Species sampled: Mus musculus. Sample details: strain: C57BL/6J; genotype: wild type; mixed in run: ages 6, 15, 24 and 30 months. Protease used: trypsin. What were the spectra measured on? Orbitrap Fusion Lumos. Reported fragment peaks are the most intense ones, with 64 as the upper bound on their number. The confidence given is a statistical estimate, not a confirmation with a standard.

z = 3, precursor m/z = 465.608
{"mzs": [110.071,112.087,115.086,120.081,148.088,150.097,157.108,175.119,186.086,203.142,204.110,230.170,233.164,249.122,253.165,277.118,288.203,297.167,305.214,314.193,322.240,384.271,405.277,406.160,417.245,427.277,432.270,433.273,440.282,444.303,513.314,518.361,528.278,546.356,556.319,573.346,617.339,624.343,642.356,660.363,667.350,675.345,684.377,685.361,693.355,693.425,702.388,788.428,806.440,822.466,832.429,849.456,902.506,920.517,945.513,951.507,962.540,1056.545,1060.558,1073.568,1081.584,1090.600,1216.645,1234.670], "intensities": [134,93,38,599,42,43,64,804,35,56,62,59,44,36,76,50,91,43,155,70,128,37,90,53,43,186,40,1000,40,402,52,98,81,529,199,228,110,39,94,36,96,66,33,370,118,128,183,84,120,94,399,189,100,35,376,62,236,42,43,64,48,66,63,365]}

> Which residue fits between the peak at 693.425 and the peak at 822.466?
The peaks are 129.041 apart, matching glutamate (E) with residue mass 129.043.

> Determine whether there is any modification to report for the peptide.
Yes, report a TMTpro tag on the N-terminus.

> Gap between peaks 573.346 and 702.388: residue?
The step is 129.042; glutamate (E) has residue mass 129.043 and matches it.

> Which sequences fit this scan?
[TMTpro]-QLFEELRR
Assignment confidence: near certain, 99%

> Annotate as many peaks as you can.
b1 (433.273); y1 (175.119); F immonium (120.081); b2 (546.356); y3 (444.303); y6-NH3 (832.429); y7-NH3 (945.513); y5-NH3 (685.361); y7 (962.540); y4 (573.346); y4-NH3 (556.319); y6 (849.456); y3-NH3 (427.277); y5 (702.388); intact tag (305.214); b3 (693.425); a2 (518.361); b4 (822.466); R-NH3 immonium (112.087); a1 (405.277); internal-EELR (528.278); y2-NH3 (314.193); y1-H2O (157.108); b5 (951.507); internal-FEE (406.160); internal-FE (277.118); internal-FE-CO (249.122); y5-H2O (684.377)